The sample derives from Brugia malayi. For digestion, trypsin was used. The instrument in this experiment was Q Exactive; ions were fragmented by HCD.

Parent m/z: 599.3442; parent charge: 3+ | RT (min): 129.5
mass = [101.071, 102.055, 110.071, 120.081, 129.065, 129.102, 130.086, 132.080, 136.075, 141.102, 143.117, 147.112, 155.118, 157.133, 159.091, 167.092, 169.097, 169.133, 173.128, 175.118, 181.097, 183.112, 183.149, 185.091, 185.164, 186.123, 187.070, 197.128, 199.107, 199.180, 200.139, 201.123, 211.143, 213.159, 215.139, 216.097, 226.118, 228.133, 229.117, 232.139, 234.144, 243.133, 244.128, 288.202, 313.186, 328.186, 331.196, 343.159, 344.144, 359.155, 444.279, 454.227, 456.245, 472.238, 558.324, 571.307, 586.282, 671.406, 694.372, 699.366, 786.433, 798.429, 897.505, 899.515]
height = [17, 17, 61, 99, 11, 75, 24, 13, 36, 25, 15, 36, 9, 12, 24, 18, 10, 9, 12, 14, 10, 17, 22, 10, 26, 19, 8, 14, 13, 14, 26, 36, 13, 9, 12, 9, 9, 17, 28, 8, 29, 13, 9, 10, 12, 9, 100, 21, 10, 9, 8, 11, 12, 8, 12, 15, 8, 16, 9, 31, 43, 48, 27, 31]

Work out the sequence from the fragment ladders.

The precursor ion (m/z 599.3442, charge 3+) has a neutral mass of 1795.011 Da.

Beginning at water plus a proton (19.018), read the y ions from the C-terminus:
y1 147.112: +128.094 = K
y2 234.144: +87.032 = S
y3 331.196: +97.052 = P
y4 444.279: +113.083 = L/I
y5 558.324: +114.045 = N
y6 671.406: +113.082 = L/I
y7 786.433: +115.027 = D
y8 899.515: +113.082 = L/I
Step from the final y ion to the whole peptide (MH+): 896.50 = a stretch of undetermined residues

Starting from a proton (1.007), the b series reads from the N-terminus:
b2 228.133: +227.126 = maybe A + R, or L/I + N, or Q + V; order not shown
b ion 586.282: +358.149 = a stretch of undetermined residues
b ion 699.366: +113.084 = L/I
b ion 798.429: +99.063 = V
b ion 897.505: +99.076 = V

Combined: [227.126][358.149]LVVLDLNLPSK. These steps give only the mass of each gap. L is written for L/I.

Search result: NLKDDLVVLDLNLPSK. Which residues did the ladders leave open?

227.126 Da is NL, whose residues add up to 227.127.
358.149 Da is KDD, whose residues add up to 358.149.
Whole peptide: calculated 1795.009 Da, measured 1795.011.

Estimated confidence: 99%
Identified fragments:
331.196 y3
129.102 y1-H2O
798.429 b7
786.433 y7
147.112 y1
899.515 y8
699.366 b6
234.144 y2
897.505 b8
200.139 a2
130.086 y1-NH3
343.159 int DLN
228.133 b2
671.406 y6
558.324 y5
456.245 int LDLN
313.186 y3-H2O
454.227 b4-NH3
344.144 int DDL
328.186 int DLV
359.155 int KDD
444.279 y4
472.238 int LKDD
586.282 b5